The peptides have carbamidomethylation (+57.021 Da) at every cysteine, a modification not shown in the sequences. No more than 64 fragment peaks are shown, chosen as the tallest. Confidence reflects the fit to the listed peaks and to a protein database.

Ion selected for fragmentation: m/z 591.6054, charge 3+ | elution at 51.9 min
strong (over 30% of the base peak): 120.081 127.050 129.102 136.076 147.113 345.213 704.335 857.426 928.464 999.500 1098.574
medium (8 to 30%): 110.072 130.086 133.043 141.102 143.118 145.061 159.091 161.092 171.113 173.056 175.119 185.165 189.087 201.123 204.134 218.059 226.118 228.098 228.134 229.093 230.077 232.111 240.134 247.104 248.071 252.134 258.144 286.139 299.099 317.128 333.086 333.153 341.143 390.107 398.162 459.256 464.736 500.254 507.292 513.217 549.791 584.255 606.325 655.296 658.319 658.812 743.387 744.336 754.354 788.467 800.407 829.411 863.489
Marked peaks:
110.07 → imm. H
120.08 → imm. F
129.10 → y1-H2O
130.09 → y1-NH3
133.04 → imm. C(cam)
143.12 → int(LG-CO)
145.06 → a2
147.11 → y1
171.11 → int(LG)
173.06 → b2
218.06 → int(GC)
230.08 → int(GDG)
258.14 → a3
286.14 → b3
317.13 → int(GCV)
333.09 → int(DGC)
345.21 → y3
390.11 → int(GDGC)
459.26 → y4
464.74 → y9++
500.25 → y10++
549.79 → y11++
606.33 → y5
658.32 → y13++
743.39 → y6
744.34 → y15++
800.41 → y7
857.43 → y8
928.46 → y9
999.50 → y10
1098.57 → y11
Call: GDLGDGCVAAGGHFNPTK
P(correct): 99%
Competing matches: n/a
Chemical formula: C74H113N23O26S; Theoretical neutral mass: 1771.7948 Da; Share of listed intensity explained: 63%; From protein: superoxide dismutase (GEV33_011676, A0A8J6L7V8); Location: 65-82; Precursor neutral mass: 1771.794 Da; Stretches of unproven order: G1-D2, G4-D5, G6-C7, P16-T17

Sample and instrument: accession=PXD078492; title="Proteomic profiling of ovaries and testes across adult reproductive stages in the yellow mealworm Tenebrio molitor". Sampled organism(s): Tenebrio molitor. Gonad proteins digested to peptides; EASY-nLC 1200 with C18 trap and 15 cm analytical column, 120-min gradient, Q Exactive HF, data-dependent acquisition. Experimental condition: material: ovary; time: 1 days post-eclosion. The proteins had been digested by trypsin. Fragmentation was carried out by HCD, with Q Exactive HF as the instrument.